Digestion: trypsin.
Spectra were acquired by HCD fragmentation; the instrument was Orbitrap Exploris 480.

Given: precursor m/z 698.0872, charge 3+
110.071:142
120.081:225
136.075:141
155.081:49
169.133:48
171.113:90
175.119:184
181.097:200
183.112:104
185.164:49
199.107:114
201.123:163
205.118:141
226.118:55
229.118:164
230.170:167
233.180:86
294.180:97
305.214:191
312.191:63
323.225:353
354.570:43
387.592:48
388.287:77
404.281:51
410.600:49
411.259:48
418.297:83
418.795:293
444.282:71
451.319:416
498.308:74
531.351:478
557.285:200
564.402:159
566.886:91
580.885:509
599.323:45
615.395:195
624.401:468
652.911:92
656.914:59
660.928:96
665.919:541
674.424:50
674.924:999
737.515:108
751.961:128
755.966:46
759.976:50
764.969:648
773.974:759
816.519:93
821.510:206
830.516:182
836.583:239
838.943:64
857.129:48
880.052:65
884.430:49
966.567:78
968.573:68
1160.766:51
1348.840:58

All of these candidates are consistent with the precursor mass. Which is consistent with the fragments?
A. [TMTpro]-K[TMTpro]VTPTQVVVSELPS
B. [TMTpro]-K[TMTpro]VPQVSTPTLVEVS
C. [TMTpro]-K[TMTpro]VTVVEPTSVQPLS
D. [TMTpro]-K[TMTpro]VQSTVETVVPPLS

B

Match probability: 99%
Peak identities: 674.924 b(7)(2+), 773.974 b(9)(2+), 764.969 b(9)-H2O(2+), 665.919 b(7)-H2O(2+), 580.885 b(5)(2+), 531.351 b(4)(2+), 624.401 b(6)(2+), 418.795 b(2)(2+), 836.583 b(2), 821.510 b(10)-H2O(2+), 181.097 TP-H2O internal, 615.395 b(6)-H2O(2+), 305.214 cleaved tag, 830.516 b(10)(2+), 229.118 VE internal, 201.123 VE-CO internal, 205.118 y(2), 199.107 TP internal, 737.515 b(1), 294.180 PTL-H2O internal, 171.113 TP-CO internal, 880.052 b(11)(2+), 312.191 PTL internal, 1348.840 b(7), 226.118 PQ internal, 1160.766 b(5), 411.259 PTLV internal